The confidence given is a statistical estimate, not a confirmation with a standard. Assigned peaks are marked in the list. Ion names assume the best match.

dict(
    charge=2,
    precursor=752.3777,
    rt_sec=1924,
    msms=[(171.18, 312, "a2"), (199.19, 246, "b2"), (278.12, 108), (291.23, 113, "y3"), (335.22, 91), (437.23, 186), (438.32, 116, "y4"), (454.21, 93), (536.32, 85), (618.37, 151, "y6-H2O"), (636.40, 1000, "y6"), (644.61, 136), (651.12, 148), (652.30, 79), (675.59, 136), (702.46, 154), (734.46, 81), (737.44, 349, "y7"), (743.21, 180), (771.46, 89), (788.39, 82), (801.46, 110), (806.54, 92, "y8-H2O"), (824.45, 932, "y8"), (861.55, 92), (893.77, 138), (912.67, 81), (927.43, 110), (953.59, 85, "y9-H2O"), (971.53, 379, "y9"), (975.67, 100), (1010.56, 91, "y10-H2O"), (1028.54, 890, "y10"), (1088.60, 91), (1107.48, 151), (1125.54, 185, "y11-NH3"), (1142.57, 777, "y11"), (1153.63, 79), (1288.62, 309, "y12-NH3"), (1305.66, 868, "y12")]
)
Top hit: VVYNGFSTPTFSGK (very high, 99%)
Modifications: none
Chemical formula: C70H102N16O21
Theoretical neutral mass: 1502.7405 Da
Precursor error: +0.2 ppm
Bond coverage: 9 of 13
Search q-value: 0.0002

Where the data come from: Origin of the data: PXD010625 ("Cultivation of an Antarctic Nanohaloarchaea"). Sample conditions: run type: fraction series; organism: Candidatus Nanohaloarchaeum antarcticus with Halorubrum lacusprofundi (enrichment co-culture); material: cells (whole cell protein extract); extract: SDS-PAGE gel slice, in-gel trypsin digest; fraction: gel slice below 52 kDa. Cleavage enzyme: trypsin. The mass spectrometer was Orbitrap Fusion Lumos. Low-resolution MS/MS; allow 0.5 m/z on fragment masses.